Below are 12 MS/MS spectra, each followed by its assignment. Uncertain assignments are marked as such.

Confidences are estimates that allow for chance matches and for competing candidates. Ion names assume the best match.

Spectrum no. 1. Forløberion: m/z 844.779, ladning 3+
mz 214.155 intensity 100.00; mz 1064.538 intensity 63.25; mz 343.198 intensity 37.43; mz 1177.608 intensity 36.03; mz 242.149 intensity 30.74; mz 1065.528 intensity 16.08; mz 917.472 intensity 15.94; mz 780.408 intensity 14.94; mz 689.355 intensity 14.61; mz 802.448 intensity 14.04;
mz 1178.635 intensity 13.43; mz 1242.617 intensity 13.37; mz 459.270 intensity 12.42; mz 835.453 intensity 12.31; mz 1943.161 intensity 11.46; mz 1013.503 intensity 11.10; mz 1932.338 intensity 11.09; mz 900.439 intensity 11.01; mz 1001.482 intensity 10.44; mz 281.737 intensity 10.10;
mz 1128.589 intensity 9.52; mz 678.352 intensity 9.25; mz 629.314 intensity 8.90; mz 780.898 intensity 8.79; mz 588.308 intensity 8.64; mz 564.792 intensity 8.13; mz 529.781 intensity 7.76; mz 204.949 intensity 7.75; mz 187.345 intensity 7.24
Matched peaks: y4 = 459.27, y5 +E = 588.31, y6 +T = 689.36, y7 +I = 802.45, y8 +D = 917.47, y9 +F = 1064.54, y10 +I = 1177.61, b2 +(cam)-AI = 242.15, b3 +T = 343.20, b11 = 1128.59, b11^2 = 564.79, b12 +N = 1242.62, b13^2 +I = 678.35, y8-NH3 = 900.44, a2 = 214.16
Peptide call: (cam)-AITPPHPASQANIIFDITEGNLR 70%; alternatively none of these 30%

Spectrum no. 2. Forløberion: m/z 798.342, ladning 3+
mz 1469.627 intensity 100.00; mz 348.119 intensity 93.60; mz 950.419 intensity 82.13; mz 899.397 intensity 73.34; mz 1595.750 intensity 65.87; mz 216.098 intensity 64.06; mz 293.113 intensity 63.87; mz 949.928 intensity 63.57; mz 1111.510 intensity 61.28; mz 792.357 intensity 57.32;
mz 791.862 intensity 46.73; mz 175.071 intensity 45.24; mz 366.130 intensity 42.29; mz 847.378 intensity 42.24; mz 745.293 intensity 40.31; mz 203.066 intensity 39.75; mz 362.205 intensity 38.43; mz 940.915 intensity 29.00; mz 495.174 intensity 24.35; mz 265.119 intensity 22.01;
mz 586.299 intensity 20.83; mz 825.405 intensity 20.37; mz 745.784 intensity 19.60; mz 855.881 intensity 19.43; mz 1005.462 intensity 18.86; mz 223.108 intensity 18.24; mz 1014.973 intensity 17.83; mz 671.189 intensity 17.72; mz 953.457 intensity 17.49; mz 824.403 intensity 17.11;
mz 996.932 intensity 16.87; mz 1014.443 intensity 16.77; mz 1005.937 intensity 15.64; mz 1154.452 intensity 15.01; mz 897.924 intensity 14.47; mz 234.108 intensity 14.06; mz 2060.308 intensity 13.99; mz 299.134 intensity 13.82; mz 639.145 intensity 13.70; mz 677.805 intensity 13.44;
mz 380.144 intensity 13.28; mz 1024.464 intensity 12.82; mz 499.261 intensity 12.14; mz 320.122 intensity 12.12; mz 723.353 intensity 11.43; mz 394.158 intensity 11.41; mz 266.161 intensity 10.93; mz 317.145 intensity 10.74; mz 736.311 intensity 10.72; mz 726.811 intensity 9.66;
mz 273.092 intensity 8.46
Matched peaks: y2 +QS = 234.11, y3 +K = 362.21, y4 +H = 499.26, y5 +S = 586.30, y6 +H = 723.35, y7 +T = 824.40, y8 +E = 953.46, y9 +A = 1024.46, y10 +S = 1111.51, y12^2 +DQ = 677.81, y13 +D = 1469.63, y14^2 +L = 791.86, y15^2 +Q = 855.88, y16^2 +S = 899.40, y17^2 +T = 949.93, y18^2 +E = 1014.44, b2 +DS = 203.07, b3 +Y = 366.13, b4 +E = 495.17, b10 = 1154.45, y2-H2O = 216.10, y13-NH3^2 = 726.81, y15-NH3^2 = 847.38, y17-H2O^2 = 940.92, y18-H2O^2 = 1005.46, y18-NH3^2 = 1005.94, b3-H2O = 348.12, a2 = 175.07, int. YE-CO = 265.12, int. HK = 266.16, int. YE = 293.11, int. TSQ-H2O = 299.13, int. TSQ = 317.15, int. SYE = 380.14, y14^2+i = 792.36
Peptide call: DSYETSQLDDQSAETHSHKQS 99%
Modifications: none; Monoisotopic mass: 2392.0051 Da

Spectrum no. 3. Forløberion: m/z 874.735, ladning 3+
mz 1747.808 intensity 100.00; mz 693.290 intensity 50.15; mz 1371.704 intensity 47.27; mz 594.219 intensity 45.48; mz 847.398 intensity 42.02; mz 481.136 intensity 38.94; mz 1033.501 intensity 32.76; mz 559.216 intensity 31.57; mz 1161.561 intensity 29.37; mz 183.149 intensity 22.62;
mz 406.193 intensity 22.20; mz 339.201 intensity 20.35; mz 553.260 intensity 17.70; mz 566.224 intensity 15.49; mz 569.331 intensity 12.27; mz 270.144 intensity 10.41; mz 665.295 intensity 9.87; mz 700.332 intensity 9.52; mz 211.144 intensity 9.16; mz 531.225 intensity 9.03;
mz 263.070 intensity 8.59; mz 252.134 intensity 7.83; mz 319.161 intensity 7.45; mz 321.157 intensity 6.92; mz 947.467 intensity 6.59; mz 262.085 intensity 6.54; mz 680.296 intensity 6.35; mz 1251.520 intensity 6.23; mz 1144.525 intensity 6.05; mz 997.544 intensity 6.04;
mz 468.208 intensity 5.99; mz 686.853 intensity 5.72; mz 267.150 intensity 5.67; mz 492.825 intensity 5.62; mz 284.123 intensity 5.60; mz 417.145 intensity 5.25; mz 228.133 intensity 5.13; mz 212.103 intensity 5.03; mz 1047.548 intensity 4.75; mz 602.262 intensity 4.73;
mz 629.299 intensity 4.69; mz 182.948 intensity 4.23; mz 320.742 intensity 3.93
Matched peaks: y3 +GDK = 319.16, y4 +S = 406.19, y5 +F = 553.26, y6 +F = 700.33, y7 +F = 847.40, y9 +SV = 1033.50, y10 +Q = 1161.56, y12 +PI = 1371.70, b2 +M(ox)D = 263.07, b3 +W(diox) = 481.14, b4 +L = 594.22, b5 +V = 693.29, b10 = 1251.52, y10-NH3 = 1144.53, a4 = 566.22, a5 = 665.30, int. PI-CO = 183.15, int. PI = 211.14, int. PAT-H2O = 252.13, int. TC(cam) = 262.09, int. PAT = 270.14, int. PIQ = 339.20, int. PATC(cam)E = 559.22
Peptide call: M(ox)DW(diox)LVPATC(cam)EPIQSVFFFSGDK 90%
Modifications: oxidation on M1, dioxidation on W3 and carbamidomethylation on C9; Monoisotopic mass: 2621.1818 Da

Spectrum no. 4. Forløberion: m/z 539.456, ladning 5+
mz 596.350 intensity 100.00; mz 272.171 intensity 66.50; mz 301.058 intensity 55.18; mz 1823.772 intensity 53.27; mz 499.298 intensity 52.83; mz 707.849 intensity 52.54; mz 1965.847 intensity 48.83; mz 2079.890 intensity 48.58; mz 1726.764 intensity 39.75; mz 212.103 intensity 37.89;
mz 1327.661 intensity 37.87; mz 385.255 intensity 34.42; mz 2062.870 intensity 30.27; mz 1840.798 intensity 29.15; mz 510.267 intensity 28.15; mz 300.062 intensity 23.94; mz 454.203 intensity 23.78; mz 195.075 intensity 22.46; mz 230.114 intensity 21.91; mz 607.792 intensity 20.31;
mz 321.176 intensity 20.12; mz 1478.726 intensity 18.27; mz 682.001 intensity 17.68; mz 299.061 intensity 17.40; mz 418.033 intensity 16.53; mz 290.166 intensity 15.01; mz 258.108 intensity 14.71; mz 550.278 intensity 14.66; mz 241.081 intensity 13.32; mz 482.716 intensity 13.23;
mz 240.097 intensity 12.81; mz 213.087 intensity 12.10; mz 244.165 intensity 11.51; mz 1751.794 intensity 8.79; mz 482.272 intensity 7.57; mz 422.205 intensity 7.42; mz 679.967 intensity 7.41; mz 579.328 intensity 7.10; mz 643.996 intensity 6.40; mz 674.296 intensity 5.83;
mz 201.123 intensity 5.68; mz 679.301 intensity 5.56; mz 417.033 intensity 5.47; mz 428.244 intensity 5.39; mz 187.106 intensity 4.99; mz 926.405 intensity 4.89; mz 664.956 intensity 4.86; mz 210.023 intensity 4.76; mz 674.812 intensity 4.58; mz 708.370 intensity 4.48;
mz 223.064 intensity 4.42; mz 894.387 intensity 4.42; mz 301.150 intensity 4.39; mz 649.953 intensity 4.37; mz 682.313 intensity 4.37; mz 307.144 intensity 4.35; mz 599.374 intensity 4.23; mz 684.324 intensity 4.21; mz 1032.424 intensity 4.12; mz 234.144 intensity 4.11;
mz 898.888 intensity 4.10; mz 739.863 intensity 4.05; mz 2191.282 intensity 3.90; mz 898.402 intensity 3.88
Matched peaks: none made
Peptide call: unassigned

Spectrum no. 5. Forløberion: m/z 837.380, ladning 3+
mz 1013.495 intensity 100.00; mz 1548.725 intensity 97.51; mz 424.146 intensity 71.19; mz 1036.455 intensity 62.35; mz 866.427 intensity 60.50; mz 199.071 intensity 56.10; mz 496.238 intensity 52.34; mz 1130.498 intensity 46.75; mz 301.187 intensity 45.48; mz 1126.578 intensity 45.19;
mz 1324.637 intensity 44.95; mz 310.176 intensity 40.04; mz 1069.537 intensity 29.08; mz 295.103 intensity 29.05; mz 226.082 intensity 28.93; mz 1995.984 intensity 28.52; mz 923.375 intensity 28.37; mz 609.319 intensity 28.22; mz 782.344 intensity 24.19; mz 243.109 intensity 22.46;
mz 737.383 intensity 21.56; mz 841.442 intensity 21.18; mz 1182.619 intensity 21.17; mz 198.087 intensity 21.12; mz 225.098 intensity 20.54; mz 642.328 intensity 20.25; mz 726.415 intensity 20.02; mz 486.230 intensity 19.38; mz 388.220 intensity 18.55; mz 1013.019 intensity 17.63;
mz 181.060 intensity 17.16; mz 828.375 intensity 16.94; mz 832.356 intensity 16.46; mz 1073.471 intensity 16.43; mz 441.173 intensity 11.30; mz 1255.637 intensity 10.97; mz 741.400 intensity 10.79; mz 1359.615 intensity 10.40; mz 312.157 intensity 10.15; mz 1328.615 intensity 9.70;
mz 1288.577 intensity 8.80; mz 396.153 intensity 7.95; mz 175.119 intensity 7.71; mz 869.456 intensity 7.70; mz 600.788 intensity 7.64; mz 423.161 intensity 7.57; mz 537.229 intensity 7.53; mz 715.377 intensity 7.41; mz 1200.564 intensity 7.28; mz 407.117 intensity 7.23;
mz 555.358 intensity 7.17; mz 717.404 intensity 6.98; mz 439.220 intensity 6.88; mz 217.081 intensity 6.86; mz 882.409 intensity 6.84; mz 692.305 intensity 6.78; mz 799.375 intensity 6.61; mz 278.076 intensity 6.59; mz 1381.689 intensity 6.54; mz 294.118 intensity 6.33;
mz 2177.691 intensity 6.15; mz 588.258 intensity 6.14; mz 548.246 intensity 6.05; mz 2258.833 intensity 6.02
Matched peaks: y3 +PGK = 301.19, y4 +S = 388.22, y5 +C(cam) = 548.25, y7 +SF = 782.34, y9 +YQ = 1073.47, y9^2 = 537.23, y10 +G = 1130.50, y12 +SA = 1288.58, y13 +A = 1359.62, b7 = 692.31, b9 +AC(cam) = 923.38, b10 +L = 1036.46
Peptide call: KSC(cam)ASSAAC(cam)LIASAGYQSFC(cam)SPGK selected as M+2 90%
Modifications: carbamidomethylation on C3, carbamidomethylation on C9 and carbamidomethylation on C20; Monoisotopic mass: 2507.1243 Da

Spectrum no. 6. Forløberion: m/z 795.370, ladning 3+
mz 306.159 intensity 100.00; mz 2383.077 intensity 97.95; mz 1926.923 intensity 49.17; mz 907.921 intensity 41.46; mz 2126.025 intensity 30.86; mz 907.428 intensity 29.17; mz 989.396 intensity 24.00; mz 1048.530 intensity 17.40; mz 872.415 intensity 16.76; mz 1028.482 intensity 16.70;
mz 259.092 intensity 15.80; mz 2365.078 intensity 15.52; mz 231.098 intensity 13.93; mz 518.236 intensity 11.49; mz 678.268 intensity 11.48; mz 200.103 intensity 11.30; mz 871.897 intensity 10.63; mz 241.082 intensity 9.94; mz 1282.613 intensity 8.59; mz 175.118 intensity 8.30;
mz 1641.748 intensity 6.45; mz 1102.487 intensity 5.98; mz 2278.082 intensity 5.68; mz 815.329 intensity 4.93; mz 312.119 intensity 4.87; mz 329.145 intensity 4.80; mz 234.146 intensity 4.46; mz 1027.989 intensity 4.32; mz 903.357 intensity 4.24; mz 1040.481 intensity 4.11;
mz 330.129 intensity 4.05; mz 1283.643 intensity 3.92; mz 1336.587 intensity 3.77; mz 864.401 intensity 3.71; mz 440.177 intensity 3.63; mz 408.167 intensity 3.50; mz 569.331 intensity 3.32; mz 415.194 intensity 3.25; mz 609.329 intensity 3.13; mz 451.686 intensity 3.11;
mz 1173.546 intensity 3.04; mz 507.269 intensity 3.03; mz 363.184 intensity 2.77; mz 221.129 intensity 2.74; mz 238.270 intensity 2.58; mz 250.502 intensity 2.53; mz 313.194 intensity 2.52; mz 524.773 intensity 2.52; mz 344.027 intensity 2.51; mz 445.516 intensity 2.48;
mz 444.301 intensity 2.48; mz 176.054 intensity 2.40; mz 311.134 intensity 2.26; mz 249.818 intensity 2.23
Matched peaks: none made
Peptide call: no reliable match

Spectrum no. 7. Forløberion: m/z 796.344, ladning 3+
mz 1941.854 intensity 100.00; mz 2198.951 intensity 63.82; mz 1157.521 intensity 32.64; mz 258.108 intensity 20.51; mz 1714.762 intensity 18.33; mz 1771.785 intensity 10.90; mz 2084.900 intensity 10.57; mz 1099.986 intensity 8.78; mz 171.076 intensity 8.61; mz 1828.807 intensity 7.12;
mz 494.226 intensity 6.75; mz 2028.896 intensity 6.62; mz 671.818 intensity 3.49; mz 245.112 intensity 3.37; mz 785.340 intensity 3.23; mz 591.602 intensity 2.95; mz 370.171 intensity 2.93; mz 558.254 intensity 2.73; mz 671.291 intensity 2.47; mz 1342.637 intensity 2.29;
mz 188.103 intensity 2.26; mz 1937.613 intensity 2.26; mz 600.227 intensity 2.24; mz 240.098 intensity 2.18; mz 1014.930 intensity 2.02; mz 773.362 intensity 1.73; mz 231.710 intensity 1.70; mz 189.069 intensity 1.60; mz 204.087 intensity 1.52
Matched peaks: none made
Peptide call: no reliable match

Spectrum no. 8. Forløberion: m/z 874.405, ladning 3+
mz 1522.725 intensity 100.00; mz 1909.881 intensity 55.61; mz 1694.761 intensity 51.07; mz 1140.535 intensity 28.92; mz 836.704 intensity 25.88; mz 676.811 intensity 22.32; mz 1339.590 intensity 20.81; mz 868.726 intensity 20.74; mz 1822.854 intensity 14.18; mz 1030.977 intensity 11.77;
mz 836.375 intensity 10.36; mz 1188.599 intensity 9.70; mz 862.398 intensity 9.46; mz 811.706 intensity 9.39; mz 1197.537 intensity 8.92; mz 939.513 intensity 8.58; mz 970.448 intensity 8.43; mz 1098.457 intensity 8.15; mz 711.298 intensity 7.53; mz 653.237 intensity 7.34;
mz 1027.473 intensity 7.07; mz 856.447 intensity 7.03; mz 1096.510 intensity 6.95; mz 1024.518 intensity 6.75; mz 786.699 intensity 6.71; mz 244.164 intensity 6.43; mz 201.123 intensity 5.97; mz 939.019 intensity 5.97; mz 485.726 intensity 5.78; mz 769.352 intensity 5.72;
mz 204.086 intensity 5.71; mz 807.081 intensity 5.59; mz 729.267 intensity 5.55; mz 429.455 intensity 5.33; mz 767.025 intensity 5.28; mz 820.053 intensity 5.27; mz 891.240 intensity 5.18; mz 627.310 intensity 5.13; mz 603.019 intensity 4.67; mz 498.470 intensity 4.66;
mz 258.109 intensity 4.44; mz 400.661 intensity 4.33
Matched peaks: y11 = 1140.54, y13^2 +PD = 676.81, y15 +GI = 1522.73, y17 +GD = 1694.76, y18 +K = 1822.85, y19 +S = 1909.88, y25^3 = 836.38, b7 = 711.30, b11 = 1098.46, int. GAE = 258.11, y25^3+i = 836.70
Peptide call: LNSDGSHSKGDGIPDRFSGSSSGAER selected as M+1 60%; alternatively none of these 40%

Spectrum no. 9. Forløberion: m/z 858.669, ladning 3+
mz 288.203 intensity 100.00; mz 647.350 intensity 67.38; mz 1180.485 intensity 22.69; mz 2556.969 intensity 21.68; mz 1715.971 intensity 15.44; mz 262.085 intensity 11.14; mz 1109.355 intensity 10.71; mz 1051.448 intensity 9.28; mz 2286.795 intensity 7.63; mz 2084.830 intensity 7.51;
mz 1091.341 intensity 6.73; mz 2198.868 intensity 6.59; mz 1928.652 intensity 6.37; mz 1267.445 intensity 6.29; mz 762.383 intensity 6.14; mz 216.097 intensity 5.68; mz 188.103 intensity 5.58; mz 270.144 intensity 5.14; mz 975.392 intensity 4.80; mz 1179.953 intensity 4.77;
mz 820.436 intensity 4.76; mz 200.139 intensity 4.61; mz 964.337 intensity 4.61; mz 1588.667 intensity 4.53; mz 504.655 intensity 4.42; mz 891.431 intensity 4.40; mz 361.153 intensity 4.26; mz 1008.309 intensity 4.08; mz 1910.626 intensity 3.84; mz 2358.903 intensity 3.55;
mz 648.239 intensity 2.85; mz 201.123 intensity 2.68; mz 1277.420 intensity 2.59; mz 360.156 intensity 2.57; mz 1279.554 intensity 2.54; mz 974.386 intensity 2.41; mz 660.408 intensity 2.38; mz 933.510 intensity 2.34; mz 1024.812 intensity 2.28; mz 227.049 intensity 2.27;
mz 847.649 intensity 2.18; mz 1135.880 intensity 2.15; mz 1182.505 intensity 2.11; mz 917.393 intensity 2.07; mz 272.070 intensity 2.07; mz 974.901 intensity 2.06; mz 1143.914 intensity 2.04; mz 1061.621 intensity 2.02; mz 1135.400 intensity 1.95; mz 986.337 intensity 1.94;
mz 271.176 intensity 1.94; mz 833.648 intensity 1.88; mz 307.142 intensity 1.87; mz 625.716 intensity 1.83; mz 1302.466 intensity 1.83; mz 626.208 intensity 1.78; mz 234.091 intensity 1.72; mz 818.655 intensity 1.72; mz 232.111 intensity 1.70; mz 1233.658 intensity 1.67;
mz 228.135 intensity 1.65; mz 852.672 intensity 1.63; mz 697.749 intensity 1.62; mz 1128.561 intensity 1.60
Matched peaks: y2 +LR = 288.20, y5 +PFD = 647.35, y6 +D = 762.38, y7 +E = 891.43, y8 +C(cam) = 1051.45, y9 +E = 1180.49, y10 +V = 1279.55, y15^2 = 974.39, y16 +H = 2084.83, y17 +N = 2198.87, y18 +C(cam) = 2358.90, y18^2 = 1179.95, b2 +NT = 216.10, b8 = 1008.31, b8^2 = 504.66, b9 +T = 1109.36, b11^2 +WV = 697.75, b15^2 = 964.34, b18 +PFD = 2286.80, b18^2 = 1143.91, y2-NH3 = 271.18, b9-H2O = 1091.34, b10-H2O = 1277.42, b15-NH3 = 1910.63, b18-NH3^2 = 1135.40, a2 = 188.10, precursor-H2O^3 = 852.67, int. TC(cam)-CO = 234.09, int. TC(cam) = 262.09, int. DPF = 360.16
Peptide call: NTC(cam)NHDEDTWVEC(cam)EDPFDLR with a sodium ion in place of a proton (+21.982 Da) (unlocalised) 90%

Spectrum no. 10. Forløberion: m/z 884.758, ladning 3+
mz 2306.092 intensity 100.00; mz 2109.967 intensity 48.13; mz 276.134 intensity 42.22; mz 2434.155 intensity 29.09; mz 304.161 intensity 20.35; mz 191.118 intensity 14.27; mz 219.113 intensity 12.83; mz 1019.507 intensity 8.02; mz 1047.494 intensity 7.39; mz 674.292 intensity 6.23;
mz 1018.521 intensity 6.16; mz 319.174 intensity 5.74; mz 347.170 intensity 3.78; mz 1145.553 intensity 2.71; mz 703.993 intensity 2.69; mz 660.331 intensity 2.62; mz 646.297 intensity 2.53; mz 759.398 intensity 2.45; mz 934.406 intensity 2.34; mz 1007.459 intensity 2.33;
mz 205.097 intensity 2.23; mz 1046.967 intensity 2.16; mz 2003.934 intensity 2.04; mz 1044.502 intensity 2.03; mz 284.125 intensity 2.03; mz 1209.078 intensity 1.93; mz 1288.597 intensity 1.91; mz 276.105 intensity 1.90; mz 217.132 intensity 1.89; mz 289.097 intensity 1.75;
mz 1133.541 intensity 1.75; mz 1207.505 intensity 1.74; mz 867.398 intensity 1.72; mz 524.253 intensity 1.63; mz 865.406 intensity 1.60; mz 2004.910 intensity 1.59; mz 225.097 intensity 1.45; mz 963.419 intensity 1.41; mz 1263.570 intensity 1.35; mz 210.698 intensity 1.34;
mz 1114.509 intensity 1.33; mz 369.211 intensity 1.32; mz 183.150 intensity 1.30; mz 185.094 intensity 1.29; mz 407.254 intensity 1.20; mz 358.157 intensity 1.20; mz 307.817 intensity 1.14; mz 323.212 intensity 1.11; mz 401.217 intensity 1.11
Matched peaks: y2 +ER = 304.16, y5 +LQD = 660.33, y6 +V = 759.40, y9 +GTT = 1018.52, y10 +D = 1133.54, y18 = 2109.97, y20 +PV = 2306.09, y22 +GA = 2434.16, b2 +AF = 219.11, b3 +G = 276.13, b4 +A = 347.17, y18-NH3^2 = 1046.97, a2 = 191.12, a4 = 319.17, int. PS = 185.09, int. FG = 205.10
Peptide call: AFGAPVPSVQWLDEDGTTVLQDER with a sodium ion in place of a proton (+21.982 Da) (unlocalised) 40%; alternatively none of these 60%

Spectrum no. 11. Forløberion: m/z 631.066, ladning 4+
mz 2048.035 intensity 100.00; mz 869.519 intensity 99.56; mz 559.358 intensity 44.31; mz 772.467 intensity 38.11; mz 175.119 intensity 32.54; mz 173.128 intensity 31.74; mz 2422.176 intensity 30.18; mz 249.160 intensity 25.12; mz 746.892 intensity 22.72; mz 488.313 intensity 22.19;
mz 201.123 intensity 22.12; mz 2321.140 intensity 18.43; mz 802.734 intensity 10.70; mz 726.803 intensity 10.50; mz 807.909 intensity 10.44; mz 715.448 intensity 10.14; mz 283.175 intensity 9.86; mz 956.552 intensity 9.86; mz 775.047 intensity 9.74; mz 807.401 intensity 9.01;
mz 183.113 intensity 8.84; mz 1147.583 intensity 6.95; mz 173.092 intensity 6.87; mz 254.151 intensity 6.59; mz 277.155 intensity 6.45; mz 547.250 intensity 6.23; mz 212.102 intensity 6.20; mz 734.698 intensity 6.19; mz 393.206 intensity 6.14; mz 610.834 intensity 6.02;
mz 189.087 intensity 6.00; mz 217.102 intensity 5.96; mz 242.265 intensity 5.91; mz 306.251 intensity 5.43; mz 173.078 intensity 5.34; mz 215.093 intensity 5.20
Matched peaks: y1 +R = 175.12, y4 +SLL = 488.31, y5 +A = 559.36, y7 +GV = 715.45, y8 +G = 772.47, y9 +P = 869.52, y10 +S = 956.55, y21 = 2048.04, y24 +ASD = 2321.14, y25 +T = 2422.18, b2 +VT = 201.12, b2-H2O = 183.11, b3-H2O = 254.15, a2 = 173.13, int. TA = 173.09, int. PGG = 212.10
Peptide call: VTASDPLDTLGSEGALSPGGVASLLR + a calcium ion in place of two protons (+37.947 Da) (site open) 40%; alternatively none of these 60%

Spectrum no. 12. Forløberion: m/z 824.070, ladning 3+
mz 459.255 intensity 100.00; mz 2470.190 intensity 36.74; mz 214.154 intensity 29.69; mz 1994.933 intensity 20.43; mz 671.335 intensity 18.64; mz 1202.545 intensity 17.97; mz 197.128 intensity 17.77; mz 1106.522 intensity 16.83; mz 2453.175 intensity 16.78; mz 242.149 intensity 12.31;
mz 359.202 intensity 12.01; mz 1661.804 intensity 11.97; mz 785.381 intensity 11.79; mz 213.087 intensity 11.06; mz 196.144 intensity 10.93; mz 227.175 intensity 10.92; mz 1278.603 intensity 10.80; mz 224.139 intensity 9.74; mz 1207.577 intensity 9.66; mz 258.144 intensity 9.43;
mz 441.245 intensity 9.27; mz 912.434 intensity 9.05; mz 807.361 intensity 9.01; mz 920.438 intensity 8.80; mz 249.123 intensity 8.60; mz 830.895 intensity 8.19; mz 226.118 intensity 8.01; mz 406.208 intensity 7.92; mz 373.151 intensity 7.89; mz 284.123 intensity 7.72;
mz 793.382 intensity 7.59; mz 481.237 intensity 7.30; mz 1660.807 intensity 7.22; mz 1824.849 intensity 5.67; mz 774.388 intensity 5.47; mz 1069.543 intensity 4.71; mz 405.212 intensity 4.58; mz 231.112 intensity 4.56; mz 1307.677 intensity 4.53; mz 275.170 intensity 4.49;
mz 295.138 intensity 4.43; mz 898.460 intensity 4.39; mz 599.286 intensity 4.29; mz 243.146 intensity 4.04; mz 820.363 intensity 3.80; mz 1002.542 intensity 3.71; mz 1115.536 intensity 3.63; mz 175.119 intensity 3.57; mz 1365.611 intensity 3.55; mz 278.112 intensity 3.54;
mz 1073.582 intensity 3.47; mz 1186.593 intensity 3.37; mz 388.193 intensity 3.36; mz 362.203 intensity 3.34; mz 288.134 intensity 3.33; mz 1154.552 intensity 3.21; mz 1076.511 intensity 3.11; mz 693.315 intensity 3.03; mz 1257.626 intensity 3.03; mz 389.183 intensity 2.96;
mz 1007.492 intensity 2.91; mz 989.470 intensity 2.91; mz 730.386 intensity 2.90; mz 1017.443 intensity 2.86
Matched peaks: y2 +QK = 275.17, y3 +S = 362.20, y4 +P = 459.26, y6 +PD(na) = 693.32, y7 +N = 807.36, y8 +L = 920.44, y9 +W = 1106.52, y10 +T = 1207.58, y11 +A = 1278.60, y15 = 1660.81, y15^2 = 830.90, y16^2 +Y = 912.43, b2 +QL = 242.15, b3 +Y = 405.21, y2-NH3 = 258.14, y4-H2O = 441.25, b2-H2O = 224.14, b6-NH3 = 793.38, b9-NH3 = 1076.51, b17-NH3 = 1994.93, a2 = 214.15, precursor = 2470.19, int. PD = 213.09, int. NK = 243.15, int. YN = 278.11, int. PDA = 284.12, int. TW = 288.13, int. YNK = 406.21, y15+i = 1661.80
Peptide call: QLYNKYPDAVATWLNPDPSQK and a sodium ion in place of a proton (+21.982 Da), position not fixed by the fragments 90%

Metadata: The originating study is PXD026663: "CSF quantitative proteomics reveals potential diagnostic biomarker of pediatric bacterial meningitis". Taxon: Homo sapiens. Enzyme: trypsin. The data come from Q Exactive. Fragments with a clear isotope pattern were recalculated as singly charged ions.